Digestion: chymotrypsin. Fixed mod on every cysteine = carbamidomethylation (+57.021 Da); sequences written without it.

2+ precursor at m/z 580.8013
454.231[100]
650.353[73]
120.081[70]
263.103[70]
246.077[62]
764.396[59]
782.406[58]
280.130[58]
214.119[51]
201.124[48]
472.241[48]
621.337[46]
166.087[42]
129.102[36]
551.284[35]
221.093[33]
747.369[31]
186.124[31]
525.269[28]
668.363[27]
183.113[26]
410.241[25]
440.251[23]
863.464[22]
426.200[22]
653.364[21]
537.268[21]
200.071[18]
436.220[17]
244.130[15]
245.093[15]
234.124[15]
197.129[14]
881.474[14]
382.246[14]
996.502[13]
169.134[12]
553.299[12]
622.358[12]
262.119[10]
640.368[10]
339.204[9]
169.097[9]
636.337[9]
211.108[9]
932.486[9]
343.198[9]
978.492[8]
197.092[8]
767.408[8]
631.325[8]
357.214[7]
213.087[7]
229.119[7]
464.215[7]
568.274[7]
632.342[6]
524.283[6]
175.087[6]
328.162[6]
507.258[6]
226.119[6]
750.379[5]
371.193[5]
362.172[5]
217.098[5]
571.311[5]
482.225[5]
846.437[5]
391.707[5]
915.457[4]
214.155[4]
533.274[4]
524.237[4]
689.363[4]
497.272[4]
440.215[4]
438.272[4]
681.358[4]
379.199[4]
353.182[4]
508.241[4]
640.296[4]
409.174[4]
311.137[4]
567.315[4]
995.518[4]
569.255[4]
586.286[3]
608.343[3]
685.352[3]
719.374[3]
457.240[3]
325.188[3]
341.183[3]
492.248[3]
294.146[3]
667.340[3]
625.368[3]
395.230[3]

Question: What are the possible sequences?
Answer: EVKDPVNVNF (high, 99%)

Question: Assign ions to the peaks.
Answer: F immonium 120.081 | y_1 166.087 | PV-CO internal 169.134 | VN-CO internal 186.124 | PV internal 197.129 | a_2 201.124 | b_2-H2O 211.108 | DP internal 213.087 | VN internal 214.119 | b_2 229.119 | KD internal 244.130 | y_2-H2O 262.119 | y_2-NH3 263.103 | y_2 280.130 | NVN internal 328.162 | b_3-H2O 339.204 | KDP internal 341.183 | VKD internal 343.198 | b_3 357.214 | y_3-NH3 362.172 | y_3 379.199 | b_7^2 391.707 | PVNV internal 410.241 | DPVN internal 426.200 | VKDP internal 440.251 | b_4-H2O 454.231 | b_4 472.241 | PVNVN internal 524.283 | b_5-H2O 551.284 | a_6 640.368 | b_6-H2O 650.353 | b_6 668.363 | y_6 689.363 | b_7-H2O 764.396 | b_7 782.406 | b_8-H2O 863.464 | b_8 881.474 | y_8-NH3 915.457 | y_8 932.486 | b_9-NH3 978.492 | b_9 995.518

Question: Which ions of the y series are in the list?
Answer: y1, y2, y3, y6 and y8.